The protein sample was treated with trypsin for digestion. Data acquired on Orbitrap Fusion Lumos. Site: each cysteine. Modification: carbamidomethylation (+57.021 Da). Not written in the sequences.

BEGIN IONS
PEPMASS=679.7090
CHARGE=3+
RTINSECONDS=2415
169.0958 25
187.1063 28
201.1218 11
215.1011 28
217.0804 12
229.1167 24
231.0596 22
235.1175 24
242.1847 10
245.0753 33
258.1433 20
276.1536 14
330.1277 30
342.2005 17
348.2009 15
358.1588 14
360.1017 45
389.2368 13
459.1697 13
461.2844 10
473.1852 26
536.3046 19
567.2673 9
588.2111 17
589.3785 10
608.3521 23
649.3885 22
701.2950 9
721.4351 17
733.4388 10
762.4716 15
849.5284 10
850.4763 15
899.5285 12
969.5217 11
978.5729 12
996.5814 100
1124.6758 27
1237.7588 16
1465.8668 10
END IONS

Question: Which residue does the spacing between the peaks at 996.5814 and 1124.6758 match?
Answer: The gap equals 128.0944 and corresponds to lysine (K), which has a residue mass of 128.0950.

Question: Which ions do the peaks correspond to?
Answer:
- a(2), 187.1063
- internal ID-CO, 201.1218
- b(2), 215.1011
- internal DE-CO, 217.0804
- internal ID, 229.1167
- internal DD, 231.0596
- internal PH, 235.1175
- internal LK, 242.1847
- internal DE, 245.0753
- y(2)-H2O, 258.1433
- y(2), 276.1536
- b(3), 330.1277
- internal IDL, 342.2005
- internal PHI, 348.2009
- internal DEI, 358.1588
- internal DDE, 360.1017
- y(3), 389.2368
- b(4), 459.1697
- internal PHIL, 461.2844
- internal DDEI, 473.1852
- y(4), 536.3046
- internal PHILF, 608.3521
- y(5), 649.3885
- internal PHILFL, 721.4351
- y(12)++, 733.4388
- y(6), 762.4716
- y(7), 899.5285
- y(16)++, 969.5217
- y(8)-H2O, 978.5729
- y(8), 996.5814
- y(9), 1124.6758
- y(10), 1237.7588
- y(12), 1465.8668

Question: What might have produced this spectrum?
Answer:
1. VDDEIDLLKPHILFLEK (confidence 0.99)